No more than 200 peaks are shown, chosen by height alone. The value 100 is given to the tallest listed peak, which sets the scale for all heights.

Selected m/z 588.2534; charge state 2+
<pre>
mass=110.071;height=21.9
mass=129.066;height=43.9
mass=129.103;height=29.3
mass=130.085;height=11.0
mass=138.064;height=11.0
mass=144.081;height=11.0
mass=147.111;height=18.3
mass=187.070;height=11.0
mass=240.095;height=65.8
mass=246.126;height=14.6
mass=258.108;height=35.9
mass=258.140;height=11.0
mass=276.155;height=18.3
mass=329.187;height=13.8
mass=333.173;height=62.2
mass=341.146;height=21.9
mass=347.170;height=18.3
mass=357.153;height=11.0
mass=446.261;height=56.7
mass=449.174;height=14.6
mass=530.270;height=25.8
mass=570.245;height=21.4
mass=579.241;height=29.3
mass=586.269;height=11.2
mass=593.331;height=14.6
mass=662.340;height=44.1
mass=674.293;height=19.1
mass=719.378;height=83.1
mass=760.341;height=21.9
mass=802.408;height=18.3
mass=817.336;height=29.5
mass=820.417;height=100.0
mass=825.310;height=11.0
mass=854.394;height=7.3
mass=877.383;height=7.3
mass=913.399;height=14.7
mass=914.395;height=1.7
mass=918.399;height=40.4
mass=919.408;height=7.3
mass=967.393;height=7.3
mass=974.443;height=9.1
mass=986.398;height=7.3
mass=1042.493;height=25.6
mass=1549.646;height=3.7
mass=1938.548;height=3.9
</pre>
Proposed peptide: EQTGS[Phospho]FLGEK
How sure: almost certain, 99%
Mods: phosphorylation on S5; Monoisotopic mass: 1174.4907 Da; Precursor mass error: +1.3 ppm; Bonds covered: 8 of 9; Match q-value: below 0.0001; Measured neutral mass: 1174.492 Da
Fragment ions: y1-H2O at 129.103; y1-NH3 at 130.085; y1 at 147.111; int GE at 187.070; b2-H2O at 240.095; b2 at 258.108; y2-H2O at 258.140; y2 at 276.155; y3 at 333.173; b3-H2O at 341.146; y4 at 446.261; p-H2O^2 at 579.241; y5 at 593.331; y6-H3PO4 at 662.340; y7-H3PO4 at 719.378; y6 at 760.341; y7 at 817.336; y8-H3PO4 at 820.417; b7-H2O at 825.310; y8 at 918.399; y8 iso1 at 919.408

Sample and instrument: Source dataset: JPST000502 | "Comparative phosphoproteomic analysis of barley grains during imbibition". Experimental condition: organism: Hordeum vulgare; strain: Golden Promise; material: embryo; extract: phosphopeptide enrichment (HAMMOC, titania). Proteins were cut into peptides with trypsin. Data were collected on TripleTOF 5600.